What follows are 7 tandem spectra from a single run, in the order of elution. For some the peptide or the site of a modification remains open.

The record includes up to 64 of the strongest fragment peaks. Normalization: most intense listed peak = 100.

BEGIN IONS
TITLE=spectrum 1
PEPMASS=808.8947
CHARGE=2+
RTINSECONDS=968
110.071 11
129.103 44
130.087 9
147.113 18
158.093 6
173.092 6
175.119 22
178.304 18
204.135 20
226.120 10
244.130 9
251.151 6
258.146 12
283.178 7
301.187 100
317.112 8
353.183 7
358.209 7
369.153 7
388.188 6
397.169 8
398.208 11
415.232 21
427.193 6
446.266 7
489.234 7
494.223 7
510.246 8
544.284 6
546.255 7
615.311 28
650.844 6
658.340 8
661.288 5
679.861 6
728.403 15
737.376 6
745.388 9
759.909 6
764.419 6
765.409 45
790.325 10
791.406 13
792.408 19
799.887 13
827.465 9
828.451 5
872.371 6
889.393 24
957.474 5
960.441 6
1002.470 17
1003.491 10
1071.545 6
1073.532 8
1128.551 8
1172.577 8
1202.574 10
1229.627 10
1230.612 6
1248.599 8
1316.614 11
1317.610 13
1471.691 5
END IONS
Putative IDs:
1. SGD(cam)KTDEVIAENPGK (low, 50%)
2. (cam)-SGDKTDEVIAENPGK (very low, 20%)
3. something else (very low, 30%)
Too few site-determining ions to place the modification firmly.
Fragment assignments (best match): y1-H2O 129.103, y1-NH3 130.087, y1 147.113, y2 204.135, y3-H2O 283.178, y3 301.187, b3 317.112, y4-NH3 398.208, y4 415.232, b4-H2O 427.193, y5 544.284, b5 546.255, y6 615.311, y12^2+ 650.844, b6 661.288, y7 728.403, b7 790.325, precursor-H2O^2+ 799.887, y8 827.465, b8-NH3 872.371, b8 889.393, b9 1002.470, y10 1071.545, b10 1073.532, y11 1172.577, b11 1202.574, b12 1316.614, b12 13C 1317.610

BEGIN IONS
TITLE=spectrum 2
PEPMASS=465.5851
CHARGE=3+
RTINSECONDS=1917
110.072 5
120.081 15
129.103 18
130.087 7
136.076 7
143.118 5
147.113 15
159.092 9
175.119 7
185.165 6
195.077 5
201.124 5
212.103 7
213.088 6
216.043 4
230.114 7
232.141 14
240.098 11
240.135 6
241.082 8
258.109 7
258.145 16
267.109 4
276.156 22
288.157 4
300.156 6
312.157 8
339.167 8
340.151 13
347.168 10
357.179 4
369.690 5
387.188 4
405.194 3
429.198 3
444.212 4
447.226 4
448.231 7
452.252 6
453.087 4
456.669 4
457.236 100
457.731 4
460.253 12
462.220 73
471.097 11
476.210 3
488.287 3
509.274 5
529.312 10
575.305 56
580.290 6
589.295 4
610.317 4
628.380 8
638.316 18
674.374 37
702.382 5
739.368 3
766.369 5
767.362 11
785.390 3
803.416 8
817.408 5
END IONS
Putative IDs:
1. FREFWVERPK selected as M+1 (moderate, 70%)
2. something else (very low, 30%)
Fragment assignments: F immonium 120.081, y1-H2O 129.103, y1-NH3 130.087, y1 147.113, W immonium 159.092, y4 529.312, b4 580.290, y5 628.380, b5 766.369

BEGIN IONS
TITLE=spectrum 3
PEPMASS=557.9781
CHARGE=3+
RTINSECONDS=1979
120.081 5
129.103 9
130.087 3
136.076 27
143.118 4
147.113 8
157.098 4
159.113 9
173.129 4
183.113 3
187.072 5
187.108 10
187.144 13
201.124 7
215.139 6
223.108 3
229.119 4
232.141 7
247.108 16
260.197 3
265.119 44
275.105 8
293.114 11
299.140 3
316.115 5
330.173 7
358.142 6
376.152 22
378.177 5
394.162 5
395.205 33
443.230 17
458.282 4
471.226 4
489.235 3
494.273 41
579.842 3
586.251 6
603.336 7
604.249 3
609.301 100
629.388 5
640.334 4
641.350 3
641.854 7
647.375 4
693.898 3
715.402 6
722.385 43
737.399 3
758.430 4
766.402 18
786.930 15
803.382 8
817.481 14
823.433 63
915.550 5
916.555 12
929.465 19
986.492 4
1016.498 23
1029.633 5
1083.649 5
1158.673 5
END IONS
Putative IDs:
1. VGEEVEIVGIKD(cam)TVK (very low, 25%)
2. VGEEVEIVGIK(cam)DTVK (very low, 10%)
3. something else (moderate, 65%)
Too few site-determining ions to place the modification firmly.
Fragment assignments (best match): a2 129.103, y1-NH3 130.087, y1 147.113, b2 157.098, y10^2+ 579.842, y5 647.375, y12^2+ 693.898, y14^2+ 786.930, y7 817.481, y8 916.555, y9 1029.633, y10 1158.673

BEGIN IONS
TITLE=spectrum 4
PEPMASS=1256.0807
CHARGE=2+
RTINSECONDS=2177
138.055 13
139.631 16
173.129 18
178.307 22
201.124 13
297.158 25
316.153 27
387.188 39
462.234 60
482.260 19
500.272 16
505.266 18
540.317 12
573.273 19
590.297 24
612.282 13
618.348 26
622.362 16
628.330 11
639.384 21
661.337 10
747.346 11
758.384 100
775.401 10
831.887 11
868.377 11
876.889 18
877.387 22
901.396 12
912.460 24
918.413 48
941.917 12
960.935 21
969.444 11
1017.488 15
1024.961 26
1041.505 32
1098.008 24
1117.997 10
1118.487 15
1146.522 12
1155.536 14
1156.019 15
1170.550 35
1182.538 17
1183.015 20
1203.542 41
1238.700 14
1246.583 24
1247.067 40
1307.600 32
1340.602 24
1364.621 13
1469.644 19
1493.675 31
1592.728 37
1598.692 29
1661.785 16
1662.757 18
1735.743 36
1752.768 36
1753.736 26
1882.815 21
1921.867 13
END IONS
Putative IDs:
1. TVDALQFHEQ(deam)HGEVC(cam)PAQWEK selected as M+1 (high, 90%)
Elemental formula: C110H160N30O36S; Theoretical neutral mass: 2509.1332 Da; Bonds covered: 19 of 20; Stretches of unproven order: T1-V2
Fragment assignments: a2 173.129, b2 201.124, int. PAQ 297.158, b3 316.153, b4 387.188, y3 462.234, b5-H2O 482.260, b5 500.272, y4-NH3 573.273, y4 590.297, int. PAQWE 612.282, b6 628.330, y5 661.337, b13^2+ 747.346, y6 758.384, b7 775.401, y14^2+ 868.377, b15^2+ 876.889, b15^2+ 13C 877.387, y7-NH3 901.396, b8 912.460, y7 918.413, y15^2+ 941.917, b17^2+ 960.935, y8 1017.488, b18^2+ 1024.961, b9 1041.505, y18^2+ 1098.008, b19^2+ 1117.997, y9 1146.522, y19^2+ 1155.536, b10 1170.550, b20^2+ 1182.538, y10 1203.542, precursor-H2O^2+ 1246.583, precursor-NH3^2+ 1247.067, b11 1307.600, y11 1340.602, b12 1364.621, y12 1469.644, b13 1493.675, b14 1592.728, y13 1598.692, y14 1735.743, b15 1752.768, y15 1882.815

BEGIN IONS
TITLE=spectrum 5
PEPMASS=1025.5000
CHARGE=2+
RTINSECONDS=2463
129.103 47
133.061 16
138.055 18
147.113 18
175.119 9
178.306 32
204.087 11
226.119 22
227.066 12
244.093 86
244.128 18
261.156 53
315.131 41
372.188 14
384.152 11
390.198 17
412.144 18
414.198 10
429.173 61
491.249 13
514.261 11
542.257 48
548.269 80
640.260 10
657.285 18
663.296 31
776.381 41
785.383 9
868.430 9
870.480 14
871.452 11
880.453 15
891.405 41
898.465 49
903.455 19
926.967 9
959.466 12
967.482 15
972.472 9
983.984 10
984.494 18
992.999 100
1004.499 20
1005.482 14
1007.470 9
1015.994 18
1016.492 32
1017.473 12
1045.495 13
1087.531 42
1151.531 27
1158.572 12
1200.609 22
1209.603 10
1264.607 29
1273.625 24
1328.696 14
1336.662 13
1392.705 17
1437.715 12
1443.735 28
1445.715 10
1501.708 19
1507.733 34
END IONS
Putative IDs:
1. DQANIDKIM(ox)IDLDGTENK selected as M+1 (very high, 99%)
Elemental formula: C84H141N23O34S; Theoretical neutral mass: 2047.9732 Da; Bonds covered: 17 of 17; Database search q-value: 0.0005; Stretches of unproven order: none
Fragment assignments: y1-H2O 129.103, y1 147.113, b2-NH3 227.066, b2 244.093, y2-NH3 244.128, y2 261.156, b3 315.131, y3-H2O 372.188, y3 390.198, b4-NH3 412.144, int. ANID 414.198, b4 429.173, y4 491.249, a5 514.261, b5 542.257, y5 548.269, b6-NH3 640.260, b6 657.285, y6 663.296, y7 776.381, b7 785.383, y16-CH4SO^2+ 871.452, b8-H2O 880.453, y8 891.405, b8 898.465, y16^2+ 903.455, y17^2+ 967.482, precursor-CH4SO^2+ 992.999, y9 1004.499, precursor-H2O^2+ 1015.994, precursor-NH3^2+ 1016.492, b9 1045.495, y10-CH4SO 1087.531, y10 1151.531, b10 1158.572, y11-CH4SO 1200.609, y11 1264.607, b11 1273.625, y12 1392.705, y13-CH4SO 1443.735, b13 1501.708, y13 1507.733

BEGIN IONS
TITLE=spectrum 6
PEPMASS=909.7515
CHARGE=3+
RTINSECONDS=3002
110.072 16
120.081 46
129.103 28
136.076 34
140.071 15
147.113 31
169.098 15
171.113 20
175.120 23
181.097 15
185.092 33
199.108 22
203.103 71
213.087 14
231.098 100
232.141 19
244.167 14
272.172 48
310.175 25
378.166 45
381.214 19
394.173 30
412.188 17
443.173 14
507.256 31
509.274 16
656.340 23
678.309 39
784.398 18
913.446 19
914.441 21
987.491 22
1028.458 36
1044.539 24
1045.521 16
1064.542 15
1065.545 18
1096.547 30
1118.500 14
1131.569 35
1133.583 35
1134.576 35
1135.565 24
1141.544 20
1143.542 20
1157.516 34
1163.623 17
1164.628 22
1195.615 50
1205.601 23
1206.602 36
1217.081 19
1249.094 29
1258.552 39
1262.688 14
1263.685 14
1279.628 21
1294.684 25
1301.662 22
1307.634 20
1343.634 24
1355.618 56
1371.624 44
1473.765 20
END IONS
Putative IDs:
1. TEFLFM(ox)DRDSLPTEDEQFQAYK selected as M+1 (very high, 99%)
Elemental formula: C121H176N28O42S; Theoretical neutral mass: 2725.2218 Da; Bonds covered: 14 of 21; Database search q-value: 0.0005; Stretches of unproven order: T1-E2, F5-S10, P12-T13
Fragment assignments: F immonium 120.081, y1-H2O 129.103, Y immonium 136.076, y1 147.113, int. PT-CO 171.113, int. PT-H2O 181.097, int. PT 199.108, a2 203.103, b2-H2O 213.087, b2 231.098, y2 310.175, b3 378.166, y3 381.214, y4 509.274, y5 656.340, y11^2+ 678.309, y6 784.398, y7 913.446, y7 13C 914.441, y8 1028.458, y18^2+ 1118.500, y9 1157.516, b10 1258.552, b11-CH4SO 1307.634, a11 1343.634, y11 1355.618, b11 1371.624

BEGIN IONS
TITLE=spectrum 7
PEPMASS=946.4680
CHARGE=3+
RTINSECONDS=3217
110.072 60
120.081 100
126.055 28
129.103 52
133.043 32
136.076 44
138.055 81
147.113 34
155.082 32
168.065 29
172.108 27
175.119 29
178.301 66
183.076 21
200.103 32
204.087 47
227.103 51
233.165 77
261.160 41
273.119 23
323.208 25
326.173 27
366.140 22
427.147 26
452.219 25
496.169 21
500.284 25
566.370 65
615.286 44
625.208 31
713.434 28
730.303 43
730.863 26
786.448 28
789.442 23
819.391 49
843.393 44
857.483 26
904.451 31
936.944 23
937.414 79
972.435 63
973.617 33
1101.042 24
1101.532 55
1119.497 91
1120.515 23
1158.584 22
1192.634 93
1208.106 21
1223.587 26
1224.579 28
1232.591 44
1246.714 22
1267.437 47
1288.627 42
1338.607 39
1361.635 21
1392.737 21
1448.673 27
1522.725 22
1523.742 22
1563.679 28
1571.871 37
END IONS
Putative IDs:
1. LFC(cam)TLGGNIHTVAIDGDFDAC(cam)QALVK selected as M+2 (high, 85%)
2. something else (very low, 15%)
Elemental formula: C124H195N33O39S2; Theoretical neutral mass: 2834.3731 Da; Bonds covered: 10 of 25; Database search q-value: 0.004; Stretches of unproven order: T4-L5, G6-V12, A13-I14, G16-F18, A20-V25
Fragment assignments: H immonium 110.072, F immonium 120.081, y1-H2O 129.103, C(cam) immonium 133.043, y1 147.113, a2 233.165, b2 261.160, y7 789.442, y8 904.451, y21^2+ 1101.042, y23^2+ 1208.106, y11 1223.587, y12 1338.607, y25^2+ 1361.635, y14 1522.725

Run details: Proteolysis: trypsin. Note that the data were acquired on Orbitrap Fusion Lumos with HCD fragmentation.